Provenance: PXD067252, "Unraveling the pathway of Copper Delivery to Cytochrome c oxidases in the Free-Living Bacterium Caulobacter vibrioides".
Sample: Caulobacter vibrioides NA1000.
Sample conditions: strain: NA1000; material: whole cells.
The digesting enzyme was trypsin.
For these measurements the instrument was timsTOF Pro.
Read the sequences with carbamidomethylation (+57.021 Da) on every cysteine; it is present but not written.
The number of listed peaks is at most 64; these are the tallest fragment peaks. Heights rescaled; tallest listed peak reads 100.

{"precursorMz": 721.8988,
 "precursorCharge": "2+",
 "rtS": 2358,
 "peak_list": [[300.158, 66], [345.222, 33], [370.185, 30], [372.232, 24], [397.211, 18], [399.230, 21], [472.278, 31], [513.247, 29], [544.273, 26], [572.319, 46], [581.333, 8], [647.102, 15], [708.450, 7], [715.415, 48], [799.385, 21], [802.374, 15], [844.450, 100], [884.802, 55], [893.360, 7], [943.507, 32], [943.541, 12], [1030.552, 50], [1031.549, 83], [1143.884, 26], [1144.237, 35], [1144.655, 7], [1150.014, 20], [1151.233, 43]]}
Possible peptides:
1. IADISVEEAVAAVR	0.90
Chemical formula: C62H107N17O22; Error: +3.7 ppm; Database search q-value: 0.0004; Order not shown by the fragments: I1-D3, E8-A11, A12-R14
Peak assignments: 345.22 [y3+ +AVR]; 715.42 [y7+]; 844.45 [y8+ +E]; 943.51 [y9+ +V]; 1030.55 [y10+ +S]; 572.32 [y11++ +I]; 300.16 [b3+ +IAD]; 399.23 [y4-NH3+]; 581.33 [b6-H2O+]